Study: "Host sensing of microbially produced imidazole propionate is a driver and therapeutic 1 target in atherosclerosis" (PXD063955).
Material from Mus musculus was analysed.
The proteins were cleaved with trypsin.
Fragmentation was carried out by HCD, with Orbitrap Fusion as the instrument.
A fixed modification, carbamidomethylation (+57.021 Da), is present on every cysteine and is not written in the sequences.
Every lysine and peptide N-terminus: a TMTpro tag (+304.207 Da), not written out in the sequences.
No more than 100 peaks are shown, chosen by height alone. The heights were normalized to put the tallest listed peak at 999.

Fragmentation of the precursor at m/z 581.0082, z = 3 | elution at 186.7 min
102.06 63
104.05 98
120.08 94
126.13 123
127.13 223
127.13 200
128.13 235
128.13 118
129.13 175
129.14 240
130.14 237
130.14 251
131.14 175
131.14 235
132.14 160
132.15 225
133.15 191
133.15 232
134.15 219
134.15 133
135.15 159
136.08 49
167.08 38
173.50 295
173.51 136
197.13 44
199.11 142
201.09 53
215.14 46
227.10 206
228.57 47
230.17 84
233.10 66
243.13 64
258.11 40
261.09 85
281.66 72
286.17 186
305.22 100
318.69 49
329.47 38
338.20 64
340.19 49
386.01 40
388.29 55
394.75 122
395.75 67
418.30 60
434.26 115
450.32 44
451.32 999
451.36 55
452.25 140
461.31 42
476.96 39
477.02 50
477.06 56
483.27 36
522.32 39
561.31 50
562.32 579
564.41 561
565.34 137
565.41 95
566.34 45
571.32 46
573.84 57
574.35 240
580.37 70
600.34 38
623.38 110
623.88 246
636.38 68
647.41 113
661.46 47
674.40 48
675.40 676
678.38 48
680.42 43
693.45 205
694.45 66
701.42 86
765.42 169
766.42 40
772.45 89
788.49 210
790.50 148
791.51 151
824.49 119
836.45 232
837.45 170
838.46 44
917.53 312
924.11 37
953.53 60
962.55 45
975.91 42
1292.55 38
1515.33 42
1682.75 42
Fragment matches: y(1) (451.32), y(2) (564.41), y(3) (693.45), y(4) (824.49), y(5) (953.53), b(1) (434.26), b(2) (562.32), b(3) (675.40), b(4) (788.49), b(5) (917.53), a(3) (647.41), internal IE-CO (215.14), internal EM-CO (233.10), internal IE (243.13), internal EM (261.09), Imm-E (102.06), Imm-M (104.05), intact tag (305.22), reporter (126.13), reporter (127.13), reporter (127.13), reporter (128.13), reporter (128.13), reporter (129.13), reporter (129.14), reporter (130.14), reporter (130.14), reporter (131.14), reporter (131.14), reporter (132.14), reporter (132.15), reporter (133.15), reporter (133.15), reporter (134.15), reporter (134.15), reporter (135.15), y(2) isotope (565.41), y(3) isotope (694.45)
Top candidate: EQIIEMELK
Match probability: 0.99
Molecular formula: C65[13C]14H135N13[15N]4O23S
Matched intensity: 61%
Stretches of unproven order: none